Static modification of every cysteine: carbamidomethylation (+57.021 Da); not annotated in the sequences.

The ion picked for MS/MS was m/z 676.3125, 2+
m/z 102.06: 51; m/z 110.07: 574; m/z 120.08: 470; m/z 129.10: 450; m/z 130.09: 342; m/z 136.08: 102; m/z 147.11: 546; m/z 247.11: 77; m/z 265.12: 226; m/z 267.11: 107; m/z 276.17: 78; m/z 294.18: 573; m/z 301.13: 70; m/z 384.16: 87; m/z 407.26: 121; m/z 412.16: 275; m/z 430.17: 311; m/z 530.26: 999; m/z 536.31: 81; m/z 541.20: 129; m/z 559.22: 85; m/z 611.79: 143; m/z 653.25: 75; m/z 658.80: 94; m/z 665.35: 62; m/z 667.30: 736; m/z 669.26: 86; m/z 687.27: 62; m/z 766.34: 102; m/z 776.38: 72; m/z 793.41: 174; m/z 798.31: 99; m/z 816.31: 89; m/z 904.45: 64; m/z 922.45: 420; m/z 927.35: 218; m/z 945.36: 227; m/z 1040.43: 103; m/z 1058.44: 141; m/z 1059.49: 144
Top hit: EYHEQEEIFK (confidence 0.99)
PTMs: none | Mass error: +0.9 ppm | Explained intensity: 93% | Cleavages seen: 9 of 9
Identified fragments:
m/z 102.06: 51 a1; m/z 110.07: 574 imm(H); m/z 120.08: 470 imm(F); m/z 129.10: 450 y1-H2O; m/z 130.09: 342 y1-NH3; m/z 136.08: 102 imm(Y); m/z 147.11: 546 y1; m/z 247.11: 77 none; m/z 265.12: 226 a2; m/z 267.11: 107 int. HE; m/z 276.17: 78 y2-H2O; m/z 294.18: 573 y2; m/z 301.13: 70 int. YH; m/z 384.16: 87 none; m/z 407.26: 121 y3; m/z 412.16: 275 b3-H2O; m/z 430.17: 311 b3; m/z 530.26: 999 y8++; m/z 536.31: 81 y4; m/z 541.20: 129 b4-H2O; m/z 559.22: 85 b4; m/z 611.79: 143 y9++; m/z 653.25: 75 none; m/z 658.80: 94 none; m/z 665.35: 62 y5; m/z 667.30: 736 precursor-H2O++; m/z 669.26: 86 b5-H2O; m/z 687.27: 62 b5; m/z 766.34: 102 none; m/z 776.38: 72 y6-NH3; m/z 793.41: 174 y6; m/z 798.31: 99 b6-H2O; m/z 816.31: 89 b6; m/z 904.45: 64 y7-H2O; m/z 922.45: 420 y7; m/z 927.35: 218 b7-H2O; m/z 945.36: 227 b7; m/z 1040.43: 103 b8-H2O; m/z 1058.44: 141 b8; m/z 1059.49: 144 none

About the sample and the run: Material from Homo sapiens was analysed. Sample conditions: strain: K562; treatment: none (nuclear proteome); extract: nuclear extract, FASP digest; method: label-free, SAX fractionation; fraction: SAX pH 4. Fragmentation used: HCD.